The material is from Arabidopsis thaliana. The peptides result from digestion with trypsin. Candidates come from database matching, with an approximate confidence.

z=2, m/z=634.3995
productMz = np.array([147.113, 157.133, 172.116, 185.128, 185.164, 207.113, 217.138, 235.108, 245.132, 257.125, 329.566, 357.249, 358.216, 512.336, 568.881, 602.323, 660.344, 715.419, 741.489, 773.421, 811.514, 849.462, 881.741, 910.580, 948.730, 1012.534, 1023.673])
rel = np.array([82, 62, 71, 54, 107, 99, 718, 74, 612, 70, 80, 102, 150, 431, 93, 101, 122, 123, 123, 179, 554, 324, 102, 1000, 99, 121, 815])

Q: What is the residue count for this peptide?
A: Length: 11 residues.

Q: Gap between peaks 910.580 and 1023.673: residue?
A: The gap comes to 113.093. The residue that fits is leucine or isoleucine (L/I), residue mass 113.084.

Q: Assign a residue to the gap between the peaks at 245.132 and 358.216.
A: The gap equals 113.084 and corresponds to leucine or isoleucine (L/I), which has a residue mass of 113.084.

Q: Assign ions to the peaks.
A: 147.113 (y1 +K); 357.249 (y3 +PL); 811.514 (y7); 910.580 (y8 +V); 1023.673 (y9 +I); 512.336 (y9^2); 568.881 (y10^2 +I); 245.132 (b2 +MI); 358.216 (b3 +I); 217.138 (a2)

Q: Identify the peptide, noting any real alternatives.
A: MIIVANRLPLK
Match confidence: 99%
Runners-up: none close

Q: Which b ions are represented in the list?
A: b2 and b3.

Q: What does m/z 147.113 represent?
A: The ion y1 gives the peak at m/z 147.113; it corresponds to the last residue (K), charge 1+.